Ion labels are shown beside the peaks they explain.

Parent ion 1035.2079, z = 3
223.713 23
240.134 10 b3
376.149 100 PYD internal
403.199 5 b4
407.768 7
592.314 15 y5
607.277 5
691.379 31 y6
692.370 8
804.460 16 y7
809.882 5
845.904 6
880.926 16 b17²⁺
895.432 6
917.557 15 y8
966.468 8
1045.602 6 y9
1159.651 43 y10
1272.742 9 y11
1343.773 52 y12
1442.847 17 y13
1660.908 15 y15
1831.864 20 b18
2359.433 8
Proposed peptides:
* AAPYDPHGVAVVHESMVALNQIIVNSMIK	fairly confident, 90%
Chemical formula: C138H223N37O40S2
Monoisotopic mass: 3102.5994 Da
Cleavages seen: 12 of 28
Protein's organism: Nitrososphaera viennensis
Neutral mass: 3102.602 Da

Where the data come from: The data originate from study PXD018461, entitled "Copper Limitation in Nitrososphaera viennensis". Material from Nitrososphaera viennensis EN76 was analysed. Sample conditions: strain: EN76; material: cells; treatment: copper limitation (TETA chelator); time: 13 days; extract: TRIzol protein extract. Digestion was done with trypsin. What were the spectra measured on? Q Exactive Plus. These are deconvoluted peaks, so an ion of higher charge, the precursor included, can appear at its 1+ m/z.